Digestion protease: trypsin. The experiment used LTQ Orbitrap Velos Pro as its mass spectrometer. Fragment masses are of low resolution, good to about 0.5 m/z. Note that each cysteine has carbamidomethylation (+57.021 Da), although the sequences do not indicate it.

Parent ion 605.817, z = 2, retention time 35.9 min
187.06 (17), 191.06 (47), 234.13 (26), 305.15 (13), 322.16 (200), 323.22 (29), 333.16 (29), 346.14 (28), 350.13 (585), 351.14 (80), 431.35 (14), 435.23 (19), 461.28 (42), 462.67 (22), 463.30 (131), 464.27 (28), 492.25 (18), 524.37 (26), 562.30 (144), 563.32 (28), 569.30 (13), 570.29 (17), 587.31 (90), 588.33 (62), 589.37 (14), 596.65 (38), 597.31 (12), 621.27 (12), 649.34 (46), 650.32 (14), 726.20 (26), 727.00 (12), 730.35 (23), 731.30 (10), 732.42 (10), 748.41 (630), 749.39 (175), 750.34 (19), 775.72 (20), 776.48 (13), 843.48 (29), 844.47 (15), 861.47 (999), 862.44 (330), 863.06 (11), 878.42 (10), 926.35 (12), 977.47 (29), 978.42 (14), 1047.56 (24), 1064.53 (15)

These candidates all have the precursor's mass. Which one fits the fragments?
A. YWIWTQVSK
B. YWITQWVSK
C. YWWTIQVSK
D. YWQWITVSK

A, peptide YWIWTQVSK.

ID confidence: 99%
Ion assignments: 234.13 is y2, 322.16 is a2, 333.16 is y3, 350.13 is b2, 351.14 is b2 isotope, 461.28 is y4, 463.30 is b3, 464.27 is b3 isotope, 524.37 is y8^2, 562.30 is y5, 563.32 is y5 isotope, 649.34 is b4, 650.32 is b4 isotope, 730.35 is y6-H2O, 748.41 is y6, 749.39 is y6 isotope, 843.48 is y7-H2O, 861.47 is y7, 862.44 is y7 isotope, 878.42 is b6, 977.47 is b7, 978.42 is b7 isotope, 1064.53 is b8